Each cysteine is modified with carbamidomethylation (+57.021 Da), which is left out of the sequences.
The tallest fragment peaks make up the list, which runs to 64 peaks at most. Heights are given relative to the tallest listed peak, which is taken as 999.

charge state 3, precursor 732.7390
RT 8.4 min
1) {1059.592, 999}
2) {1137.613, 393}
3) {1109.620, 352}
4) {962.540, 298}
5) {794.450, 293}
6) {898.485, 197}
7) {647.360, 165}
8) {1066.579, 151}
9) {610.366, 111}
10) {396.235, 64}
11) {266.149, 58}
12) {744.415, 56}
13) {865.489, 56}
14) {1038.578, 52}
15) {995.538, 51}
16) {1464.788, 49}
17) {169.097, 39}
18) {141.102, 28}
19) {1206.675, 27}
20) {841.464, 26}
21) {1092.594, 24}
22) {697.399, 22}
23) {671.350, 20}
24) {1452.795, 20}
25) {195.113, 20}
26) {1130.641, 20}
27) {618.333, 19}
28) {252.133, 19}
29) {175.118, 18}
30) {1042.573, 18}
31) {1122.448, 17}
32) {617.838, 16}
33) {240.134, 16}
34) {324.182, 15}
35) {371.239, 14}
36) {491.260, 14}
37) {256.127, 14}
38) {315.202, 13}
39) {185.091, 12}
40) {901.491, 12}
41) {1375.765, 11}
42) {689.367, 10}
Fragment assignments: y(1) (175.118), y(3) (371.239), y(6) (610.366), y(7) (697.399), y(8) (794.450), y(9) (865.489), y(10) (962.540), y(11) (1059.592), y(12) (1130.641), y(16) (1452.795), b(4) (396.235), b(7) (647.360), b(7)^2 (324.182), b(8) (744.415), b(9) (841.464), b(10) (898.485), b(11) (995.538), b(12) (1066.579), b(13) (1137.613), b(14)^2 (617.838), y(11)-NH3 (1042.573), a(12) (1038.578), a(13) (1109.620), PA-CO internal (141.102), PA internal (169.097), PS internal (185.091), PP internal (195.113), PAA internal (240.134), PPG internal (252.133), APS internal (256.127), APP internal (266.149), PAAPPG internal (491.260)
Proposed peptide: RPAAPPGPPGPAAPPAPSPAAPVR
Reliability: 99%
Modified residues: none | Precursor mass error: -0.5 ppm | Share of listed intensity explained: 95% | Backbone bonds with an ion: 15 of 23 | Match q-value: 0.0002 | Neutral mass: 2195.195 Da

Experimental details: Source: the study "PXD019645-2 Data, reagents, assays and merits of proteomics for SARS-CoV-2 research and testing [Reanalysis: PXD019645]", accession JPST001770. Protease used: trypsin. For these measurements the instrument was Orbitrap Fusion Lumos.